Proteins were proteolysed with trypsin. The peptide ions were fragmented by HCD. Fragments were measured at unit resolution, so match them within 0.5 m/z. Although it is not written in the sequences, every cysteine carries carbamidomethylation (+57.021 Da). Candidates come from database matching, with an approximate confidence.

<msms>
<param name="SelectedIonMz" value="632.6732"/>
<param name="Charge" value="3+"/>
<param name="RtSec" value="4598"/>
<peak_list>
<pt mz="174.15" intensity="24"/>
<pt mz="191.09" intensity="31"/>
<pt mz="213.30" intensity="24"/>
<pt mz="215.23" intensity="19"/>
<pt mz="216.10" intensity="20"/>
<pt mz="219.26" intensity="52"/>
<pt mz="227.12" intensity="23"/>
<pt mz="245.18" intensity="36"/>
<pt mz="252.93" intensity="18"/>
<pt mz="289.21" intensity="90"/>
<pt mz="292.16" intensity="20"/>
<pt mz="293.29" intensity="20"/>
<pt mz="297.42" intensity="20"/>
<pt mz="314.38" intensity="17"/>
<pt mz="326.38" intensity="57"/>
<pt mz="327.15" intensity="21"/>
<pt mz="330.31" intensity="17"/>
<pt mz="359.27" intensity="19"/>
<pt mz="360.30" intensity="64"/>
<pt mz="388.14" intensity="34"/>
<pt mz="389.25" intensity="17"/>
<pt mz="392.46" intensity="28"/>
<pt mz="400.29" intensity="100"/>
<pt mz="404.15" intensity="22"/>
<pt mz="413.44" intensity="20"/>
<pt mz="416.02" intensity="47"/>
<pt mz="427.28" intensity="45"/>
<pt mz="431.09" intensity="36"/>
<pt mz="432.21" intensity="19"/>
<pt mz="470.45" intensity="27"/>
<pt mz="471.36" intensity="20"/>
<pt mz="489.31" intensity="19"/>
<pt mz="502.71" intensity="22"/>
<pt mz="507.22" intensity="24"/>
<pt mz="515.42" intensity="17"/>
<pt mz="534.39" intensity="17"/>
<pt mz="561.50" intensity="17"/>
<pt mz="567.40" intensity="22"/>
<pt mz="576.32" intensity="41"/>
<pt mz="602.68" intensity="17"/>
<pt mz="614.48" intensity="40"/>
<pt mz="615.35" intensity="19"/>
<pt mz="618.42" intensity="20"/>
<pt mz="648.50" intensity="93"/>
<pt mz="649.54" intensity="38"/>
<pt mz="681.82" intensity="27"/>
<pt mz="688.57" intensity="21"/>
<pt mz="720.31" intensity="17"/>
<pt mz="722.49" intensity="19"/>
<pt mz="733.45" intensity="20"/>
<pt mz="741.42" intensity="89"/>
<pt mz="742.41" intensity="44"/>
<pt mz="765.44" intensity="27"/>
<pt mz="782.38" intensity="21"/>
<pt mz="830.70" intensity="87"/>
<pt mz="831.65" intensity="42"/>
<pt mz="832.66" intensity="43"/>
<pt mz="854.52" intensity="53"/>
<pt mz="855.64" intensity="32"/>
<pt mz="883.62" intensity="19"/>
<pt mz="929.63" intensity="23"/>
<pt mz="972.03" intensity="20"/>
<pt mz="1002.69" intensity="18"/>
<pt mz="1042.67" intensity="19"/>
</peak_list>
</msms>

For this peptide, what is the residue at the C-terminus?
Lysine (K)

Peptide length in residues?
Its length is 17 residues.

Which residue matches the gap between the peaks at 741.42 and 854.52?
The gap is 113.10, which matches leucine or isoleucine (L/I), residue mass 113.08.

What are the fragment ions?
| m/z | ion |
|---|---|
| 400.29 | y4 |
| 733.45 | y7 +FDA |
| 830.70 | y8 +P |
| 416.02 | y8++ |
| 929.63 | y9 +V |
| 1042.67 | y10 +L |
| 507.22 | b4 |
| 741.42 | b6 +SM(ox) |
| 854.52 | b7 +I |
| 489.31 | b4-H2O |
| 576.32 | b5-H2O |
| 742.41 | b6 isotope |
| 831.65 | y8 isotope |
| 855.64 | b7 isotope |

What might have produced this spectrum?
* HLQQSM(ox)ILVPFDAPGVK (very strong)

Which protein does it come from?
Acyl-CoA dehydrogenase, putative (DR_A0196, Q9RYW0), residues 198 to 214.

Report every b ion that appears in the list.
b4, b6 and b7.